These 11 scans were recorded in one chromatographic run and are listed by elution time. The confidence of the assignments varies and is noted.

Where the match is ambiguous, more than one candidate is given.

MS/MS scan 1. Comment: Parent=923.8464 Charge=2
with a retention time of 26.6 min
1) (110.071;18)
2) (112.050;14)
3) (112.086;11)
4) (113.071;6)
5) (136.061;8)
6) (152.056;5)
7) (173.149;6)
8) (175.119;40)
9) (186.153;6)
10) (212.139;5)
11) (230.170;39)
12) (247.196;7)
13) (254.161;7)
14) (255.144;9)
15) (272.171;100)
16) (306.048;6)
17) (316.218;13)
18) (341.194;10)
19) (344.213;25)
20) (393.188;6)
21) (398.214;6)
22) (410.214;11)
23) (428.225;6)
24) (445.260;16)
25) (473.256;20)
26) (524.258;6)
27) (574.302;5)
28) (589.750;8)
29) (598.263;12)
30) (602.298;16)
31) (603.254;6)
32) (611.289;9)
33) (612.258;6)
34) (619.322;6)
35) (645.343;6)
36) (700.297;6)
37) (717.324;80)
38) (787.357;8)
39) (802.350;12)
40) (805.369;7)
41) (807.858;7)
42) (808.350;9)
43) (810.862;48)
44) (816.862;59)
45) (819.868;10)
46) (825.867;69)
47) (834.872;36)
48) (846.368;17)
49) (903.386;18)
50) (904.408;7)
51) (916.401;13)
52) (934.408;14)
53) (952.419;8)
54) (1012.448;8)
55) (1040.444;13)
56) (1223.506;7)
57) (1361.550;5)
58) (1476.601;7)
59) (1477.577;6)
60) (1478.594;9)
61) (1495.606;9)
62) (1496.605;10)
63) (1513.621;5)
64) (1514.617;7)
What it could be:
* (+229.16)-NEEDEGHS(+79.97)NSS(+79.97)PR | 0.95
Protein: Heterogeneous nuclear ribonucleoprotein D0 (HNRNPD, Q14103)
Taxon: Homo sapiens
Assigned peaks:
ion	m/z
imm(H)	110.071
imm(R-NH3)	112.086
y1	175.119
tag ion	230.170
y2-H2O	254.161
y2-NH3	255.144
y2	272.171
a1	316.218
y3-H3PO4	341.194
b1	344.213
y4-H3PO4	428.225
a2	445.260
b2	473.256
a3	574.302
b3	602.298
b9-H3PO4^2+	612.258
b4-NH3	700.297
b4	717.324
b5	846.368
b6	903.386
a7	1012.448
b7	1040.444
b9-H3PO4	1223.506

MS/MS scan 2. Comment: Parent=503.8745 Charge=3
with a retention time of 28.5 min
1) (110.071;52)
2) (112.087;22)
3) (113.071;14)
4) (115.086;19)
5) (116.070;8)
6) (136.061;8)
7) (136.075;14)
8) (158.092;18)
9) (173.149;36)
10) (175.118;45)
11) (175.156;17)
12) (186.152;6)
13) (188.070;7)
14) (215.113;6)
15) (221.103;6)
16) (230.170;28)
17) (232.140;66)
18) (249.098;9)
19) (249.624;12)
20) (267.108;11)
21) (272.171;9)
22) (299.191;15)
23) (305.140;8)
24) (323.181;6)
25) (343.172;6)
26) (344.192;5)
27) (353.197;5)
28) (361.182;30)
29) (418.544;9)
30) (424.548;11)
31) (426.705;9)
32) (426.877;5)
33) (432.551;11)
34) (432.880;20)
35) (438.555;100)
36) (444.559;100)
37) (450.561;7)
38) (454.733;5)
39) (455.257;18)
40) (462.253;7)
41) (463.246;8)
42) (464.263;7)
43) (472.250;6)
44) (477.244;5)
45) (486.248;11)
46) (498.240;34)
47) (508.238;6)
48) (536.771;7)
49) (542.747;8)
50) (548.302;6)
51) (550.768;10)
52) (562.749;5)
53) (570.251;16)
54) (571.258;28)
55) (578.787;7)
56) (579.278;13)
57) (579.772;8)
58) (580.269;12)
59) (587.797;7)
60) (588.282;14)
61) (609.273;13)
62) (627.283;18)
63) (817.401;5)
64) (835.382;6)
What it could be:
* (+229.16)-S(+79.97)YS(+79.97)REHEGR | 0.98
Protein: Dual specificity protein kinase CLK3 (CLK3, P49761)
Taxon: Homo sapiens
Assigned peaks:
ion	m/z
imm(H)	110.071
imm(R-NH3)	112.087
imm(Y)	136.075
y1-NH3	158.092
y1	175.118
y2-NH3	215.113
tag ion	230.170
y2	232.140
y4^2+	249.624
y5-H2O^2+	305.140
y3-H2O	343.172
y3	361.182
y7-H3PO4^2+	426.705
b2-H3PO4	462.253
y4	498.240
y8-H3PO4^2+	508.238
y5-H2O	609.273
y5	627.283

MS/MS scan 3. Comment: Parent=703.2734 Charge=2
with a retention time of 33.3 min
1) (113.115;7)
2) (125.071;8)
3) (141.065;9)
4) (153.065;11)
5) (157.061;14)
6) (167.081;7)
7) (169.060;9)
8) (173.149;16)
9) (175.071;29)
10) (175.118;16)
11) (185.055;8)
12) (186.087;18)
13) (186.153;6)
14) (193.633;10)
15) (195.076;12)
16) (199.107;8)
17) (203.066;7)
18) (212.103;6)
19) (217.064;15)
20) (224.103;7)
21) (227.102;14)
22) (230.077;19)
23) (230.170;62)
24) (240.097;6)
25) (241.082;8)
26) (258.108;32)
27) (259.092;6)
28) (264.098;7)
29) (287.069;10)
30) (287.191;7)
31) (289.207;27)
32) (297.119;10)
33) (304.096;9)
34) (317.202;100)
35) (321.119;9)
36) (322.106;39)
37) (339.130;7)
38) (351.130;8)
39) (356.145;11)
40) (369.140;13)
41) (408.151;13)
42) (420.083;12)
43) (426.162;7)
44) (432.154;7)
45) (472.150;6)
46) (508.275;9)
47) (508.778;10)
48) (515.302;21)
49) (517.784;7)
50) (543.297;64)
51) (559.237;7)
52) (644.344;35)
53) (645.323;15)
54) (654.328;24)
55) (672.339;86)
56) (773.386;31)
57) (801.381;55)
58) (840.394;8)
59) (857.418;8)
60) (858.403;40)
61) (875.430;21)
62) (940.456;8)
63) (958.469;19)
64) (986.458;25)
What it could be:
* (+229.16)-SPEEEGQM(+15.99)S(+79.97)S | 0.70
* (+229.16)-SPEEEGQM(+15.99)SS(+79.97) | 0.25
The site of the modification is ambiguous.
Protein: Serine/arginine-rich splicing factor 8 (SRSF8, Q9BRL6)
Taxon: Homo sapiens
Assigned peaks for the first candidate:
ion	m/z
y2-H3PO4	175.071
internal GQ	186.087
internal PE-CO	199.107
internal PE	227.102
tag ion	230.170
internal EE-H2O	241.082
internal EE	259.092
a1	289.207
b1	317.202
y3-H3PO4	322.106
internal PEE	356.145
y3	420.083
a3	515.302
b3	543.297
a4	644.344
b4-H2O	654.328
b4	672.339
a5	773.386
b5	801.381
b6-H2O	840.394
b6	858.403
a7	958.469
b7	986.458

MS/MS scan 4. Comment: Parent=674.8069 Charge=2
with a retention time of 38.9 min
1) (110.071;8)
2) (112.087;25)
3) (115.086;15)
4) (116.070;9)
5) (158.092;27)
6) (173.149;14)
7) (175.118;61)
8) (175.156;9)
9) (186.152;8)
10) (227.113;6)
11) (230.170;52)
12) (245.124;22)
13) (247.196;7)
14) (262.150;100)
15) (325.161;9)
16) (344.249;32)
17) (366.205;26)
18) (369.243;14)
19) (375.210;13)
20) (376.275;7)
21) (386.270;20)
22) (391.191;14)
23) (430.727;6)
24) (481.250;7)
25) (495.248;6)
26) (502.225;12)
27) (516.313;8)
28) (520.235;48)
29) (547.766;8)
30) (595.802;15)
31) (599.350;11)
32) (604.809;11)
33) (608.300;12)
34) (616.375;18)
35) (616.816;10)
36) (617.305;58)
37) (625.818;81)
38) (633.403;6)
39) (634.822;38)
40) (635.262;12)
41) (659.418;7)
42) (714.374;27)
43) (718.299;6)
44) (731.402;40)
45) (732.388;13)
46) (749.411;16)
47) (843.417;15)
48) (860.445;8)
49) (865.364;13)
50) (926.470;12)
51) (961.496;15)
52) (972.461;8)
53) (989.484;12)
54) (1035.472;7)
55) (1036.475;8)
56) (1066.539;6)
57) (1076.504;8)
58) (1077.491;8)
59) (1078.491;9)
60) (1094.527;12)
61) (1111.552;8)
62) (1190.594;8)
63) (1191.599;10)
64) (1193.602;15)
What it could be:
* (+229.16)-RFT(+79.97)DEESR | 0.99
Protein: Bcl-2-associated transcription factor 1 (BCLAF1, Q9NYF8)
Taxon: Homo sapiens
Assigned peaks:
ion	m/z
imm(R-NH3)	112.087
y1-NH3	158.092
y1	175.118
tag ion	230.170
y2-NH3	245.124
y2	262.150
b4-H3PO4^2+	366.205
b1	386.270
y3	391.191
b5-H3PO4^2+	430.727
b6-H3PO4^2+	495.248
y4-H2O	502.225
b2-NH3	516.313
y4	520.235
b3-H3PO4	616.375
precursor-H3PO4^2+	625.818
y5	635.262
y6-H3PO4	718.299
b4-H3PO4	731.402
b5-H3PO4	860.445
y7-H3PO4	865.364
b6-H3PO4	989.484

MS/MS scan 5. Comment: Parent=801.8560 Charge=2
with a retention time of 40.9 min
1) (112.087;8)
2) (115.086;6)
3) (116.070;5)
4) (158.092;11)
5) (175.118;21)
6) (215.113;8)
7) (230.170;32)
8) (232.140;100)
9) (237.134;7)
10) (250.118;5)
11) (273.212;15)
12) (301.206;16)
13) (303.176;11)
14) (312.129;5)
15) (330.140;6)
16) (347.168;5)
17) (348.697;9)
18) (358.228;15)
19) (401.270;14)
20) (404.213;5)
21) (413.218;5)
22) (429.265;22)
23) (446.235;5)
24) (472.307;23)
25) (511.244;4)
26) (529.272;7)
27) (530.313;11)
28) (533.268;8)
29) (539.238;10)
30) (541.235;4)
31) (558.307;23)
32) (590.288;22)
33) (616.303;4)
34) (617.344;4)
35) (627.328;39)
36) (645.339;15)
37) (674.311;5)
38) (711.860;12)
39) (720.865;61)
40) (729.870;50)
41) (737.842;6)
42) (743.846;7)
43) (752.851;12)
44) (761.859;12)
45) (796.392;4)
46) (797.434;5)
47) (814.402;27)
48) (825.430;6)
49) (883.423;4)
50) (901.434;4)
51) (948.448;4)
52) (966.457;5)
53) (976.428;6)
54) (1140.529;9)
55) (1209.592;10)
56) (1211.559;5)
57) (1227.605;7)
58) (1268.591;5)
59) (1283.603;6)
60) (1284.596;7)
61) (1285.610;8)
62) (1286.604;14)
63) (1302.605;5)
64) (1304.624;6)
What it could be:
* (+229.16)-AGAESPT(+79.97)M(+15.99)SVDGR | 0.80
* (+229.16)-AGAES(+79.97)PTM(+15.99)SVDGR | 0.15
The site of the modification is ambiguous.
Protein: Zinc finger protein 217 (ZNF217, O75362)
Taxon: Homo sapiens
Assigned peaks for the first candidate:
ion	m/z
imm(R-NH3)	112.087
y1-NH3	158.092
y1	175.118
y2-NH3	215.113
tag ion	230.170
y2	232.140
a1	273.212
b1	301.206
y3-NH3	330.140
y3	347.168
b2	358.228
a3	401.270
b3	429.265
y4	446.235
a4	530.313
y5	533.268
b4	558.307
y6-CH4SO	616.303
a5	617.344
b5-H2O	627.328
b5	645.339
b7-H3PO4	825.430

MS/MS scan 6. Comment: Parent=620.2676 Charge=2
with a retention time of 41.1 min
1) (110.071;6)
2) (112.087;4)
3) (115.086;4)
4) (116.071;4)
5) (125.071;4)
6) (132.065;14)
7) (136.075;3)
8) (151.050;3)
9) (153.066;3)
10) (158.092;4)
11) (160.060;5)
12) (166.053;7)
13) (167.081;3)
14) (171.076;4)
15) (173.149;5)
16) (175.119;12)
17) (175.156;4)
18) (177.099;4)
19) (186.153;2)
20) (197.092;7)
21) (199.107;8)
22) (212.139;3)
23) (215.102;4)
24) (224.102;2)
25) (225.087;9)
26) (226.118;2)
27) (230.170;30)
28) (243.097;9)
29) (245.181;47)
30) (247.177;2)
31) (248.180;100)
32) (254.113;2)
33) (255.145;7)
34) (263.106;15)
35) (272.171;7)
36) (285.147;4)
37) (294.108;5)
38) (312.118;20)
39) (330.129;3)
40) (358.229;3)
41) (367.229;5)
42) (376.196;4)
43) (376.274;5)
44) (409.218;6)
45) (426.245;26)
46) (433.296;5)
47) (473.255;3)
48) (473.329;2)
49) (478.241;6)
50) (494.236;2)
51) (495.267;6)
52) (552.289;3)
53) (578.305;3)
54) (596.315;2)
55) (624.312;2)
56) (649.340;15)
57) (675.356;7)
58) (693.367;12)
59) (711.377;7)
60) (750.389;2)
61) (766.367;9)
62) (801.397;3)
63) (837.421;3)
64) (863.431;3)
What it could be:
* (+229.16)-HNST(+79.97)DLPM(+15.99) | 0.55
* (+229.16)-HNS(+79.97)TDLPM(+15.99) | 0.35
The site of the modification is ambiguous.
Protein: Fibroblast growth factor receptor substrate 2 (FRS2, Q8WU20)
Taxon: Homo sapiens
Assigned peaks for the first candidate:
ion	m/z
imm(H)	110.071
y1	166.053
y2-CH4SO	199.107
tag ion	230.170
y2	263.106
b1	367.229
y3	376.196
b5-H3PO4	766.367

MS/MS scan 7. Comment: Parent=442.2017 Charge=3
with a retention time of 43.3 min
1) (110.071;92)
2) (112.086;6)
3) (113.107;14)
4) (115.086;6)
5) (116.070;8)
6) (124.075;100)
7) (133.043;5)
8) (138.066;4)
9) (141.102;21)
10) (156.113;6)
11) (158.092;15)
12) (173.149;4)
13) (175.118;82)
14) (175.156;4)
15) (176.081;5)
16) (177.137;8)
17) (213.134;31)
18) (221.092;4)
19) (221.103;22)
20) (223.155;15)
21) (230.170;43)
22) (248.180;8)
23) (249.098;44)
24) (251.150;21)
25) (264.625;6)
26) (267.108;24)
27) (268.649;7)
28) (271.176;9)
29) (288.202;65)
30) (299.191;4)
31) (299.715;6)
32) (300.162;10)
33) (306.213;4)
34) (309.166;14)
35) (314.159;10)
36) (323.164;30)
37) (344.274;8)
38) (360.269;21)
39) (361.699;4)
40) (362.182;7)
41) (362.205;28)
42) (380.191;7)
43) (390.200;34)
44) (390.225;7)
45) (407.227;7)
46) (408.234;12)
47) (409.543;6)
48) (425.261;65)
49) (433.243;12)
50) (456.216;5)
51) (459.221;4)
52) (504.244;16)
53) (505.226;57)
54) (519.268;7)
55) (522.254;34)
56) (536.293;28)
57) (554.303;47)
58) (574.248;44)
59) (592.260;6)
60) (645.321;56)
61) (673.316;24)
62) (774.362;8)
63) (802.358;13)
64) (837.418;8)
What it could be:
* (+229.16)-C(+57.02)DS(+79.97)VEHLR | 0.99
Protein: SH3 domain-binding protein 5-like (SH3BP5L, Q7L8J4)
Taxon: Homo sapiens
Assigned peaks:
ion	m/z
imm(H)	110.071
imm(R-NH3)	112.086
imm(C(cam))	133.043
y1-NH3	158.092
y1	175.118
y3^2+	213.134
internal HL-CO	223.155
tag ion	230.170
internal EH-H2O	249.098
internal HL	251.150
internal EH	267.108
y4-H2O^2+	268.649
y2-NH3	271.176
y2	288.202
y6-H3PO4^2+	361.699
internal EHL-H2O	362.182
a1	362.205
internal EHL	380.191
b1	390.200
y3-NH3	408.234
precursor-H3PO4^3+	409.543
y3	425.261
b2	505.226
y4-H2O	536.293
y4	554.303
b3-H3PO4	574.248
b4-H3PO4	673.316
b5-H3PO4	802.358
y7-H3PO4	837.418

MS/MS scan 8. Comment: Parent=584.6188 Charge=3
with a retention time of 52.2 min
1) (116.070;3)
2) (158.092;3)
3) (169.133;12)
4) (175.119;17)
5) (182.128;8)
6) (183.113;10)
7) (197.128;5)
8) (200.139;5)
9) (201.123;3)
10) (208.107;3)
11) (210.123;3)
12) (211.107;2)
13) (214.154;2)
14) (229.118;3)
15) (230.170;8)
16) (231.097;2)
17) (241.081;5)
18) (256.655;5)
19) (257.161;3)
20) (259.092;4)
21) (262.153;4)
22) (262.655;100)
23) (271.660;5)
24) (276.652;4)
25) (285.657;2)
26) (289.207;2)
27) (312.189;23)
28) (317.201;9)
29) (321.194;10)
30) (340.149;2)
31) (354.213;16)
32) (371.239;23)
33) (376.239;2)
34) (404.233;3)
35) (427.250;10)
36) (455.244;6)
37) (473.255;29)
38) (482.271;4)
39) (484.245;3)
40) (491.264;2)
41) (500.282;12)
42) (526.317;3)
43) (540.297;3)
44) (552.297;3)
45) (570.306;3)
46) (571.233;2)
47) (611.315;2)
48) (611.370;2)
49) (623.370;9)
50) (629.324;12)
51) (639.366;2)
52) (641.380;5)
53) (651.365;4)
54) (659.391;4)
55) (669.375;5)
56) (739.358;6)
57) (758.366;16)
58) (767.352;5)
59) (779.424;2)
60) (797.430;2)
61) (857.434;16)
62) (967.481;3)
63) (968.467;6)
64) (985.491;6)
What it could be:
* (+229.16)-SSS(+79.97)PVQVEEEPVR | 0.98
Protein: Phosphatase and actin regulator 4 (PHACTR4, Q8IZ21)
Taxon: Homo sapiens
Assigned peaks:
ion	m/z
y1-NH3	158.092
internal PV-CO	169.133
y1	175.119
internal PV	197.128
internal VE-CO	201.123
internal VE-H2O	211.107
internal VE	229.118
tag ion	230.170
internal EE-CO	231.097
internal EE-H2O	241.081
y2-NH3	257.161
internal EE	259.092
a1	289.207
b1	317.201
y3-NH3	354.213
y3	371.239
a2	376.239
b2	404.233
b3-H3PO4	473.255
y4-H2O	482.271
y8-H2O^2+	484.245
y4	500.282
b4-H3PO4	570.306
b3	571.233
y5-H2O	611.315
y5	629.324
b5-H3PO4	669.375
a5	739.358
y6	758.366
b5	767.352
b6-H3PO4	797.430
y7	857.434
y8-H2O	967.481
y8-NH3	968.467
y8	985.491

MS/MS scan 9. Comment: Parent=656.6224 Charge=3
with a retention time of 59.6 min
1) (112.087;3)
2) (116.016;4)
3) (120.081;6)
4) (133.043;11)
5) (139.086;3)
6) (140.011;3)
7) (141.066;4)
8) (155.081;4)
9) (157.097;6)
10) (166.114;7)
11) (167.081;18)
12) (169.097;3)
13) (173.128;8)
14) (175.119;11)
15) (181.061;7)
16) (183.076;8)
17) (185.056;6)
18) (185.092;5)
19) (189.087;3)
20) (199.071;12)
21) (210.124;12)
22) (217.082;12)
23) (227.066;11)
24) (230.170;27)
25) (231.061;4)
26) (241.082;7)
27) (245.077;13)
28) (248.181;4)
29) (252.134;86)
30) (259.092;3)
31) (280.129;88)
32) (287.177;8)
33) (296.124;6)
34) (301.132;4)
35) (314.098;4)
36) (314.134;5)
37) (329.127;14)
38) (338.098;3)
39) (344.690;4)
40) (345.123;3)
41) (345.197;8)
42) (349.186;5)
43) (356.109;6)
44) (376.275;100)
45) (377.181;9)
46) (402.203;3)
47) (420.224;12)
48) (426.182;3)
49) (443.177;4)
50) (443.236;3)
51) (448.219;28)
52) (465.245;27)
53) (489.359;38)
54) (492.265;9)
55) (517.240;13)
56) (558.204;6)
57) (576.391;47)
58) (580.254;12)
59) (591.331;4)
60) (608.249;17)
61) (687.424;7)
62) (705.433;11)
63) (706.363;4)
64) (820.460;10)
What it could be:
* (+42.01)-AS(+79.97)PPAC(+57.02)PSEEDESLK(+229.16) | 0.99
Protein: cAMP-dependent protein kinase type I-beta regulatory subunit (PRKAR1B, P31321)
Taxon: Homo sapiens
Assigned peaks:
ion	m/z
imm(C(cam))	133.043
internal PS-CO	157.097
internal PS-H2O	167.081
internal PA	169.097
b2-H3PO4	183.076
internal PS	185.092
internal SE-CO	189.087
internal SE-H2O	199.071
internal SE	217.082
internal ED-H2O	227.066
tag ion	230.170
internal EE-H2O	241.082
internal ED	245.077
internal EE	259.092
b3-H3PO4	280.129
internal PSE-H2O	296.124
internal PSE	314.134
internal PAC(+57.02)	329.127
internal C(+57.02)PS	345.123
y1	376.275
b4-H3PO4	377.181
internal PPAC(+57.02)	426.182
internal PSEE	443.177
b5-H3PO4	448.219
y2	489.359
internal PSEED	558.204
y3	576.391
b6-H3PO4	608.249
y4-H2O	687.424
y4	705.433
y5	820.460

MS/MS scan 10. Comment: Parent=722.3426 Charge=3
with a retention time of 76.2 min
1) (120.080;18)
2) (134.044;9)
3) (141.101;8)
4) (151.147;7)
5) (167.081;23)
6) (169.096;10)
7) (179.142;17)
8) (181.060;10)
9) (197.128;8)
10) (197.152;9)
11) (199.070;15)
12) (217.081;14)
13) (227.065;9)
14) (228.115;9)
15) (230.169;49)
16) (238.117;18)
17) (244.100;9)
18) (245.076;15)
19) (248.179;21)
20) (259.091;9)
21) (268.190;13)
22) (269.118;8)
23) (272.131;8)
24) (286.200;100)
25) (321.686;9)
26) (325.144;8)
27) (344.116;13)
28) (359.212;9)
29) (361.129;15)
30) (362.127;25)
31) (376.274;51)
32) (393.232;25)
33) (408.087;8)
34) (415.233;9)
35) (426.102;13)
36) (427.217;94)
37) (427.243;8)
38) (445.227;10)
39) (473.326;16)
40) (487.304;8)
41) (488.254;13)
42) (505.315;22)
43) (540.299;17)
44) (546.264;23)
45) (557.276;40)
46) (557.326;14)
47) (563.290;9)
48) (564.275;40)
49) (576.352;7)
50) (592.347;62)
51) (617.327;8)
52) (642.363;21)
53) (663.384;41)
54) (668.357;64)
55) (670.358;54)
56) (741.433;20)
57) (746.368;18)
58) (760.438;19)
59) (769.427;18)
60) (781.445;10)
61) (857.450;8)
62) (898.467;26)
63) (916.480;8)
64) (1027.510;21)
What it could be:
* (+229.16)-EES(+79.97)LVEELS(+79.97)PASEK(+229.16) | 0.99
Protein: Bcl-2-like protein 13 (BCL2L13, Q9BXK5)
Taxon: Homo sapiens
Assigned peaks:
ion	m/z
tag ion	230.169
b1	359.212
y1	376.274
y6-H3PO4^2+	415.233
y2-H2O	487.304
b2	488.254
y2	505.315
b3-H3PO4	557.276
y3	592.347
y4	663.384
b4-H3PO4	670.358
y5	760.438
b5-H3PO4	769.427
b6-H3PO4	898.467
b7-H3PO4	1027.510

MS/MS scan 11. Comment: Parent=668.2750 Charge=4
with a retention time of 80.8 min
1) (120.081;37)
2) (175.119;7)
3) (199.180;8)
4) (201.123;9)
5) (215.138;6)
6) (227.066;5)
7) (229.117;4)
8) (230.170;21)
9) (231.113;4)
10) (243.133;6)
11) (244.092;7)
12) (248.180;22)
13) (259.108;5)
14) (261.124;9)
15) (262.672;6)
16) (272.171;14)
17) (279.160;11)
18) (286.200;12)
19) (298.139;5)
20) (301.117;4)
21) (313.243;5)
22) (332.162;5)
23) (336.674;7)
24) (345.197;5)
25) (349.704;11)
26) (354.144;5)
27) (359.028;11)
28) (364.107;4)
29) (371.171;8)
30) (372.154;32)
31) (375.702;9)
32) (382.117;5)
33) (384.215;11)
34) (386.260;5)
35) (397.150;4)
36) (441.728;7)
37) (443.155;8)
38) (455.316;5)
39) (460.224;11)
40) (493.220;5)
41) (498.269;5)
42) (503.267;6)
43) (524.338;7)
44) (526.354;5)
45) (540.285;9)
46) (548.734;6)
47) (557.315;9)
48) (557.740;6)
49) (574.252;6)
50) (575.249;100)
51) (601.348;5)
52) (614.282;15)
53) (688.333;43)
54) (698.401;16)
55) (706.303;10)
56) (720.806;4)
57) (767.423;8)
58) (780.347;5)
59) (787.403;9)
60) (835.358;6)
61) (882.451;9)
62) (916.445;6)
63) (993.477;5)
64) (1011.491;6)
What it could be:
* (+229.16)-DDDLVEFS(+79.97)DLES(+79.97)EDDERPR | 0.99
Protein: Chromodomain-helicase-DNA-binding protein 8 (CHD8, Q9HCK8)
Taxon: Homo sapiens
Assigned peaks:
ion	m/z
imm(F)	120.081
y1	175.119
internal DL-CO	201.123
internal LE-CO	215.138
internal DL	229.117
tag ion	230.170
internal LE	243.133
y2	272.171
y4^2+	279.160
y5^2+	336.674
b1	345.197
b2	460.224
y8-H3PO4^2+	493.220
y4-NH3	540.285
y4	557.315
y9-H3PO4^2+	557.740
b3	575.249
y10-H3PO4^2+	614.282
b4	688.333
b5	787.403
b6	916.445

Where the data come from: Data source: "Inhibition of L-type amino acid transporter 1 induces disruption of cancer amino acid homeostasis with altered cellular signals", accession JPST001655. The specimen is from Homo sapiens. Tryptic phosphopeptides enriched by Fe(III)-IMAC, TMT 10-plex labeled, mixed, high pH C18 fractionated; nano LC-MS/MS on Q Exactive, MS2-based TMT quantitation. Conditions of this sample: material: biliary tract cancer cells; strain: KKU-100; time: 15 min; extract: Fe(III)-IMAC phosphopeptide enrichment. For digestion, trypsin was used. Instrument used: Q Exactive.